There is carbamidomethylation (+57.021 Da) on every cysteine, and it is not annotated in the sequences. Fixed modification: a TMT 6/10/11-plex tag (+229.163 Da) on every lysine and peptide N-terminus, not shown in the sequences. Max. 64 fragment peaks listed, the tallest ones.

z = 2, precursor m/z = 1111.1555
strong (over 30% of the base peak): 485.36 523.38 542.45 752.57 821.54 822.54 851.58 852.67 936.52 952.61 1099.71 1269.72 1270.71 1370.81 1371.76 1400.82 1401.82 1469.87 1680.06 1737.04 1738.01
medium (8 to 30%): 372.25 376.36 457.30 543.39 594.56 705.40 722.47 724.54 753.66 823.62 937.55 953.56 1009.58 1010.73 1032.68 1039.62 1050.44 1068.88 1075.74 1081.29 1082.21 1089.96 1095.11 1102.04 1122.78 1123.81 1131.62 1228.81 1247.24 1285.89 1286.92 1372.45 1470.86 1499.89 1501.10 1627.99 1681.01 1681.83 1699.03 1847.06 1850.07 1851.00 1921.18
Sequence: AALGPLVTGLYDVQAFK
Match probability: 99%
Error: +1.8 ppm
Cleavages seen: 15 of 16
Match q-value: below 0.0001
Source protein: Uridine 5'-monophosphate synthase (UMPS, P11172)
Position in protein: 6-22
Fragment assignments: y1 at 376.36; y2 at 523.38; y3 at 594.56; y4 at 722.47; y5 at 821.54; y6 at 936.52; y7 at 1099.71; y9 at 1269.72; y10 at 1370.81; y11 at 1469.87; y13 at 1680.06; y14 at 1737.04; y15 at 1850.07; y16 at 1921.18; b2 at 372.25; b3 at 485.36; b4 at 542.45; b6 at 752.57; b7 at 851.58; b8 at 952.61; b9 at 1009.58; b10 at 1122.78; b11 at 1285.89; b12 at 1400.82; b13 at 1499.89; b14 at 1627.99; b15 at 1699.03; y4-NH3 at 705.40; a3 at 457.30; a6 at 724.54; precursor-H2O 2+ at 1102.04; b4 isotope at 543.39; b6 isotope at 753.66; y5 isotope at 822.54; b7 isotope at 852.67; y6 isotope at 937.55; b8 isotope at 953.56; b10 isotope at 1123.81; b11 isotope at 1286.92; y10 isotope at 1371.76; b12 isotope at 1401.82; y11 isotope at 1470.86; y14 isotope at 1738.01; y15 isotope at 1851.00

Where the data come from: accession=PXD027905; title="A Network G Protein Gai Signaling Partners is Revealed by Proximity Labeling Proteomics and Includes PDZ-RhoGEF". Species of origin: Homo sapiens. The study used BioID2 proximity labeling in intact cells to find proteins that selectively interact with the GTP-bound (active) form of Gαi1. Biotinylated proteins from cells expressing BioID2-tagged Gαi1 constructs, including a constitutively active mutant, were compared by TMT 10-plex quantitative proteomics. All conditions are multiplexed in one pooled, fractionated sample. Proteolysis: trypsin. Instrument used: Orbitrap Fusion. Fragmentation used: CID. The fragment scans are low resolution (about ±0.5 m/z).